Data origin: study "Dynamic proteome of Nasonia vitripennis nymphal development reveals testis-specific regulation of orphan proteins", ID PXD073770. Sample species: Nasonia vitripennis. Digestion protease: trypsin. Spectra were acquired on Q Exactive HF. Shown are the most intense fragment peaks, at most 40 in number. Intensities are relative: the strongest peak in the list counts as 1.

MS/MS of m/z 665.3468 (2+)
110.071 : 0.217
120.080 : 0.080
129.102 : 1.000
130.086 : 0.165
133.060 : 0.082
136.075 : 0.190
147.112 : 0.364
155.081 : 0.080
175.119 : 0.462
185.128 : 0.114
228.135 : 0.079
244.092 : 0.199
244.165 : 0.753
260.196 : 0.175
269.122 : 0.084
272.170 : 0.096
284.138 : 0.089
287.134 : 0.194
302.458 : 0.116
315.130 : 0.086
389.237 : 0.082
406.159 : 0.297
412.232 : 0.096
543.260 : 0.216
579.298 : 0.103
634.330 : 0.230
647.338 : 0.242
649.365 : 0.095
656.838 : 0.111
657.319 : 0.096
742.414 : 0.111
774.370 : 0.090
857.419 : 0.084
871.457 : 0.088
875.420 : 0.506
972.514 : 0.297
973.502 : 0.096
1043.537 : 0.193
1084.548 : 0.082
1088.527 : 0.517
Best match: ATNATESPWKPK
Confidence: almost certain
Modified residues: none | Calculated mass: 1328.6725 Da | Precursor error: +4.9 ppm | Intensity explained: 43% | Bond coverage: 7 of 11 | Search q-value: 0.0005 | Order not fixed by the main ion series: A1-T2, S7-K10
Identified fragments: 147.112 y1; 244.165 y2; 742.414 y6; 871.457 y7; 972.514 y8; 1043.537 y9; 579.298 y10(2+); 287.134 b3; 129.102 y1-H2O; 130.086 y1-NH3; 155.081 b2-H2O; 269.122 b3-H2O; 412.232 PWK internal